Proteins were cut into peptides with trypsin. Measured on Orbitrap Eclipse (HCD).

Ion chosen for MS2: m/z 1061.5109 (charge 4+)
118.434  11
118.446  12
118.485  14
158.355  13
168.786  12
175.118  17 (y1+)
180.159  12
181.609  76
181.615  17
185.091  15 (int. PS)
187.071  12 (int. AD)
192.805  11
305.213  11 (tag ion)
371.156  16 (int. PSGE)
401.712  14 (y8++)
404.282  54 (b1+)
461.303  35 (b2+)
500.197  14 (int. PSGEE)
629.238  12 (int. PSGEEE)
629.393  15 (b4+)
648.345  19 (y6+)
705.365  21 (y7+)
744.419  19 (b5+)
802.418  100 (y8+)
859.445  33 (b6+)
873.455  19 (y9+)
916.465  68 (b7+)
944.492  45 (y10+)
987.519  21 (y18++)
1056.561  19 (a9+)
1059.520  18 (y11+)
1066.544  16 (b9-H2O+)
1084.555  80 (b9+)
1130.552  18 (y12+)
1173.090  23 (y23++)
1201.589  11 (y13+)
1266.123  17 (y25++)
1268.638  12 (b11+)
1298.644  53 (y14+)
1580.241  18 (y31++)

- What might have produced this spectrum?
  - (tmtpro)-VGPADDGPAPSGEEEGEGGGEAGGK(tmtpro)EPAADAAPGPSAAFR (confidence 99%)

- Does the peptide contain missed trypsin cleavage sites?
  Uncut after K25; total 1.

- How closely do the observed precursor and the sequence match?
  The computed m/z is 1061.5131; the error is therefore -2.1 ppm.

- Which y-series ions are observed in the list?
  y1, y6, y7, y8, y9, y10, y11, y12, y13, y14, y18, y23, y25 and y31.